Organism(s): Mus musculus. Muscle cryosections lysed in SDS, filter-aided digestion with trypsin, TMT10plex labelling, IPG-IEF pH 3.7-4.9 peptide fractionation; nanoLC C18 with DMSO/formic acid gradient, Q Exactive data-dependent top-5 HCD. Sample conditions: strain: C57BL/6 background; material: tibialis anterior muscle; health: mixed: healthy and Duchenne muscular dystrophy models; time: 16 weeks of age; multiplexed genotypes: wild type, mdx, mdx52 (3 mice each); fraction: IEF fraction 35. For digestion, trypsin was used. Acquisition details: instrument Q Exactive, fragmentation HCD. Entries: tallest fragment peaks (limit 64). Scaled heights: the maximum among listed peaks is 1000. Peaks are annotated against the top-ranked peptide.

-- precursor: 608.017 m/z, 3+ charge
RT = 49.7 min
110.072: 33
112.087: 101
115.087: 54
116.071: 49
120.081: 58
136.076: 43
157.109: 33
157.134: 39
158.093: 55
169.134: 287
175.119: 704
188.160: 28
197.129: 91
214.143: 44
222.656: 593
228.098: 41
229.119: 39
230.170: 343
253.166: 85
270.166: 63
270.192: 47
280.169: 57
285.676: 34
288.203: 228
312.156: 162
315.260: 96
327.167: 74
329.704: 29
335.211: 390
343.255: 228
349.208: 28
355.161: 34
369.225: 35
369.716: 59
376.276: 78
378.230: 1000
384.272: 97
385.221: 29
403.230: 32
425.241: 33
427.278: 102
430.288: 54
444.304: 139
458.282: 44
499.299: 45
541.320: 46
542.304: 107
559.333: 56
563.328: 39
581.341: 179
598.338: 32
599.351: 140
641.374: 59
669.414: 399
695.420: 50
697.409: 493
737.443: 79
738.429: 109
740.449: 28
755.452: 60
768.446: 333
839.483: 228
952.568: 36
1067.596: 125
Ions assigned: y6 2+ (378.230) | y1 (175.119) | y3 2+ (222.656) | b5 (697.409) | a5 (669.414) | tag ion (230.170) | b6 (768.446) | internal PV-CO (169.134) | b7 (839.483) | b1 (343.255) | internal PVDLR (581.341) | internal DPV (312.156) | y3 (444.304) | b9 (1067.596) | y6-NH3 (738.429) | y4-NH3 (542.304) | y3-NH3 (427.278) | imm(R-NH3) (112.087) | a1 (315.260) | internal PV (197.129) | y6-H2O (737.443) | y6 (755.452) | y5-NH3 (641.374) | y6-NH3 2+ (369.716) | y4 2+ (280.169) | y4 (559.333) | y1-NH3 (158.093) | b2 (430.288) | internal LR (270.192) | y4-H2O (541.320) | y3-NH3 2+ (214.143) | internal LD (229.119) | y10 2+ (563.328) | b8 (952.568) | y6-H2O 2+ (369.225) | internal SD[Dehydrated]AV (355.161) | internal LDPV (425.241) | y1-H2O (157.109) | b4 (598.338) | y5 2+ (329.704) | internal DLR (385.221) | a6 (740.449)
Call: [TMT6plex]-ISD[Dehydrated]AVAALDPVDLRR 0.85 or none of these 0.15
Modifications: a TMT 6/10/11-plex tag on the N-terminus and dehydration on D3; Calculated monoisotopic mass: 1821.0311 Da; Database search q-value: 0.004; Source protein: Myomesin 2 (Myom2, Q14BI5); Protein positions: 471-485; Neutral mass: 1821.029 Da; Order not shown by the fragments: D3-A4, L13-R14